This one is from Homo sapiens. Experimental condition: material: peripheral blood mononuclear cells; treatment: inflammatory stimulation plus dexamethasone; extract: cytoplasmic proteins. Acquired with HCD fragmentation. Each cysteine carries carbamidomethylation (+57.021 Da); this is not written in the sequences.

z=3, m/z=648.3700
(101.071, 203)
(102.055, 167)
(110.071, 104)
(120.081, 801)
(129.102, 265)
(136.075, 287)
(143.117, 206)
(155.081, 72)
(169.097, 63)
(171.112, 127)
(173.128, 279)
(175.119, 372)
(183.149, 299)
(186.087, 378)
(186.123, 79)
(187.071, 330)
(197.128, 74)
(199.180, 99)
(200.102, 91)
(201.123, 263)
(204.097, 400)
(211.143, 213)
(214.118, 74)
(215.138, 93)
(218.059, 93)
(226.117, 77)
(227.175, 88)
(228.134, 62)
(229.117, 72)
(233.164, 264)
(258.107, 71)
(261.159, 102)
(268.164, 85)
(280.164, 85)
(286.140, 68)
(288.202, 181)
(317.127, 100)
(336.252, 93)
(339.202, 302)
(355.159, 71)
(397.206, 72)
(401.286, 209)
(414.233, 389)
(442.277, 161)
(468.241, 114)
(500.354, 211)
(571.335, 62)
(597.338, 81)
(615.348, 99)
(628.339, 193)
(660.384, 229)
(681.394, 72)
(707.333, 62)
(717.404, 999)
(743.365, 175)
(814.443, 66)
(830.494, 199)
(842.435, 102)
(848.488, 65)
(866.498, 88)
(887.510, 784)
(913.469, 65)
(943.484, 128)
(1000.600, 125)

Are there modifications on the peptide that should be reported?
No modification to report.

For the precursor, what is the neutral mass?
(m/z − 1.00728) × 3 = 1942.088 Da.

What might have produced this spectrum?
LFGPSLAQELGLGCVLIR [0.90]

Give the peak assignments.
175.119 [y1], 288.202 [y2], 401.286 [y3], 500.354 [y4], 660.384 [y5], 717.404 [y6], 830.494 [y7], 887.510 [y8], 1000.600 [y9], 261.159 [b2], 615.348 [b6], 814.443 [b8], 943.484 [b9], 597.338 [b6-H2O], 233.164 [a2], 143.117 [int. LG-CO], 155.081 [int. GP], 171.112 [int. LG], 173.128 [int. SL-CO], 199.180 [int. LI-CO], 200.102 [int. AQ], 201.123 [int. SL], 218.059 [int. GC], 227.175 [int. LI], 228.134 [int. GLG], 258.107 [int. QE], 317.127 [int. GCV], 101.071 [imm Q], 102.055 [imm E], 120.081 [imm F]

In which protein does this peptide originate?
Adenine phosphoribosyltransferase (APRT, P07741), residues 70 to 87.